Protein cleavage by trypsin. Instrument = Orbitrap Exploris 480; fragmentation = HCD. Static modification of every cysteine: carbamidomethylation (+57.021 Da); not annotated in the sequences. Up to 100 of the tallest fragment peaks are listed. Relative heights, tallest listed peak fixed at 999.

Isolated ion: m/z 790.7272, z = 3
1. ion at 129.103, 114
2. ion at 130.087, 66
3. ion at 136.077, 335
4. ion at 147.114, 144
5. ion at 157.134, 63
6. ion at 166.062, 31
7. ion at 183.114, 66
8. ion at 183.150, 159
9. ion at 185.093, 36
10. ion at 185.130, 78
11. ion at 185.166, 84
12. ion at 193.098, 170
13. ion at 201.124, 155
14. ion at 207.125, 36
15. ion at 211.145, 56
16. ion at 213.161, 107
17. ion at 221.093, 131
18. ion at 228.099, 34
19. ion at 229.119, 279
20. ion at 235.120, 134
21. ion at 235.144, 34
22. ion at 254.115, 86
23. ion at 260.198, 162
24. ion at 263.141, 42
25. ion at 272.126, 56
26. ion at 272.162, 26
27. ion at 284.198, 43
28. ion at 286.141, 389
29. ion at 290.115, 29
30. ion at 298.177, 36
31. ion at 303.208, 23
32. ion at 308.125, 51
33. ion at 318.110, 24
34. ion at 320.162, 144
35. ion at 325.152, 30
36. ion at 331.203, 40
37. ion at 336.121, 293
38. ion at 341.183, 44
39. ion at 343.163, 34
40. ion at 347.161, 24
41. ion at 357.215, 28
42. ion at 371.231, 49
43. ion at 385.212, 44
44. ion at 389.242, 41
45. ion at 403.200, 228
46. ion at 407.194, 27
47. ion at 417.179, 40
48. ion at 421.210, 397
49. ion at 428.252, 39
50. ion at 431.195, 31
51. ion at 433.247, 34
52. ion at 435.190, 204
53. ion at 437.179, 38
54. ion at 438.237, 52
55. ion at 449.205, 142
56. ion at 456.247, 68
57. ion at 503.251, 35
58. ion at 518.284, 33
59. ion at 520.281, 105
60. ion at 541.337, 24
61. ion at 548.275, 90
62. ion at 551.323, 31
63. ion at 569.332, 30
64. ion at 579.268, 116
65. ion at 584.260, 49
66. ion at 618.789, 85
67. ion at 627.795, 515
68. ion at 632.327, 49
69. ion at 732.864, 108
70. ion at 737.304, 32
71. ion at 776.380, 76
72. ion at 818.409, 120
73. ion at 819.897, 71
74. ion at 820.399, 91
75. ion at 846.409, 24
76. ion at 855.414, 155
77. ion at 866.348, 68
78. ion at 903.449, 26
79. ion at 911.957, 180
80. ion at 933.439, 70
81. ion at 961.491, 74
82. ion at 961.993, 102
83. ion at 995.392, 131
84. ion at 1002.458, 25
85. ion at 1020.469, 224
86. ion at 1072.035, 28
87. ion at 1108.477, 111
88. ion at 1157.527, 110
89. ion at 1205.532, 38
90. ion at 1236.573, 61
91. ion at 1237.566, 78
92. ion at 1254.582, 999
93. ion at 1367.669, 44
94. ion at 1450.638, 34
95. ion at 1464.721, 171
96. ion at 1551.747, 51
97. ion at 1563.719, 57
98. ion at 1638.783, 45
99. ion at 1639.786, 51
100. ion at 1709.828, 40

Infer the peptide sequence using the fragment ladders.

With a charge of 3+, the precursor at m/z 790.7272 amounts to 2369.160 Da as a neutral molecule.

The y series goes from the C-terminus, and its starting value is water plus a proton (19.018):
y1 147.114: +128.096 = K
y2 260.198: +113.084 = L/I
y3 389.242: +129.044 = E
y4 518.284: +129.042 = E
y5 632.327: +114.043 = N
y6 818.409: +186.082 = W
y7 933.439: +115.030 = D
y8 1020.469: +87.030 = S
y9 1157.527: +137.058 = H
y10 1254.582: +97.055 = P
y11 1367.669: +113.087 = L/I
y12 1464.721: +97.052 = P
y13 1551.747: +87.026 = S
y14 1638.783: +87.036 = S
y15 1709.828: +71.045 = A
The gap from the last y ion to the whole peptide (MH+) is 660.34, which corresponds to a gap (residues unknown)

From a start of one proton (1.007), the b ions read from the N-terminal end:
b2 229.119: +228.112 = a gap consistent with D + L/I, or E + V, or M + P
b3 286.141: +57.022 = G
b4 449.205: +163.064 = Y
b5 548.275: +99.070 = V

Joining the ladders at b 548.275 and y 1709.828: 113.07 = L/I

Result: [228.112 Da]GYVLASSPLPHSDWNEELK, incomplete where a mass is shown. Any L could be I.

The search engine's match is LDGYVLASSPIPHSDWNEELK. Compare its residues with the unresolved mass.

The gap of 228.112 is LD, calculated 228.111.
Its calculated mass is 2369.154 Da, and the precursor gives 2369.160.

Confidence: confident, 99%
Labelled peaks: 129.103 (y1-18), 130.087 (y1-17), 136.077 (imm(Y)), 147.114 (y1), 157.134 (internal LA-28), 183.150 (internal PI-28), 185.093 (internal SP), 185.130 (internal LA), 185.166 (internal VL-28), 193.098 (internal GY-28), 201.124 (a2), 207.125 (internal PH-28), 211.145 (internal PI), 213.161 (internal VL), 221.093 (internal GY), 229.119 (b2), 235.120 (internal PH), 235.144 (internal YV-28), 254.115 (internal SSP-18), 260.198 (y2), 263.141 (internal YV), 272.126 (internal SSP), 272.162 (internal LAS), 284.198 (internal VLA), 286.141 (b3), 298.177 (internal SPI), 320.162 (internal GYV), 336.121 (internal DGY), 343.163 (internal ASSP), 371.231 (y3-18), 385.212 (internal SSPI), 389.242 (y3), 421.210 (a4), 431.195 (b4-18), 433.247 (internal GYVL), 435.190 (internal DGYV), 437.179 (internal PHSD), 449.205 (b4), 518.284 (y4), 520.281 (a5), 548.275 (b5), 579.268 (y9^2), 618.789 (y10-18^2), 627.795 (y10^2), 632.327 (y5), 732.864 (y12^2), 737.304 (internal PHSDWN), 776.380 (y13^2), 818.409 (y6), 819.897 (y14^2), 820.399 (y14^2+i), 846.409 (y15-18^2), 855.414 (y15^2), 903.449 (y16-17^2), 911.957 (y16^2), 933.439 (y7), 961.491 (y17^2), 961.993 (y17^2+i), 1002.458 (y8-18), 1020.469 (y8), 1157.527 (y9), 1236.573 (y10-18), 1237.566 (y10-17), 1254.582 (y10), 1367.669 (y11), 1464.721 (y12), 1551.747 (y13), 1638.783 (y14), 1639.786 (y14+i), 1709.828 (y15)